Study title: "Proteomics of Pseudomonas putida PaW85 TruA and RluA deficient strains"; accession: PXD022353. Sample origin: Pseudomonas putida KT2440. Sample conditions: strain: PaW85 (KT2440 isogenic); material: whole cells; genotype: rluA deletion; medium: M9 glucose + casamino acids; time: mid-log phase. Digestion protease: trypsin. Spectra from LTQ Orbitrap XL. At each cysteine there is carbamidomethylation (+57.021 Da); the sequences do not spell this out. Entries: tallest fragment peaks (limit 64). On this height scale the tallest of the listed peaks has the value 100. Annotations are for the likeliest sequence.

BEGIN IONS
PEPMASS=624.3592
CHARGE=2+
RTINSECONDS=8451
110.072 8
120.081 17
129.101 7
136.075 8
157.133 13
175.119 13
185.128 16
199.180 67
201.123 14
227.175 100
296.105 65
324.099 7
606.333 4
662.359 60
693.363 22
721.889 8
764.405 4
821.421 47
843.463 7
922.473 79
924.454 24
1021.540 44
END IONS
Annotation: 175.119 = y1 +R; 606.333 = y6; 693.363 = y7 +S; 764.405 = y8 +A; 821.421 = y9 +G; 922.473 = y10 +T; 1021.540 = y11 +V; 227.175 = b2 +IL; 199.180 = a2; 201.123 = int(VT); 120.081 = F immonium
Possible sequences: {"ILVTGASGFIGGR": "confident"}
Elemental formula: C56H94N16O16
Calculated mass: 1246.7034 Da
Source protein: 3-beta hydroxysteroid dehydrogenase/isomerase family protein (PP_0918, Q88PD2)
Protein's organism: Pseudomonas putida
Observed mass: 1246.704 Da
Stretches of unproven order: G8-G12